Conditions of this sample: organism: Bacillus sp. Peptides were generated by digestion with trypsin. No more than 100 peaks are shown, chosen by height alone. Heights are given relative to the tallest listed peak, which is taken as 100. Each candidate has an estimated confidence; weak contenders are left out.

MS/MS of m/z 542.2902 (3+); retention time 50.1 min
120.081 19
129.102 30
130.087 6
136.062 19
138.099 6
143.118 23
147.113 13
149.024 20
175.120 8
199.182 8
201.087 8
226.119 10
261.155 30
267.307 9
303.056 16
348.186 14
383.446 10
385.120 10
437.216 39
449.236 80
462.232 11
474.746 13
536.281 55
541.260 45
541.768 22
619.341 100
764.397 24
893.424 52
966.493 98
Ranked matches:
1. VAEHVLDEIGITSNK, 0.99
Modifications: none
Elemental formula: C70H117N19O25
Calculated monoisotopic mass: 1623.8468 Da
Error: +1.2 ppm
Share of listed intensity explained: 59%
Order taken from the database: V1-H4, L6-D7, G10-I11
Assigned peaks:
y(6)	619.341
y(4)	449.236
b(5)	536.281
b(8)	893.424
b(4)	437.216
y(2)	261.155
y(1)-H2O	129.102
b(7)	764.397
a(2)	143.118
y(3)	348.186
y(1)	147.113
int AE	201.087
y(1)-NH3	130.087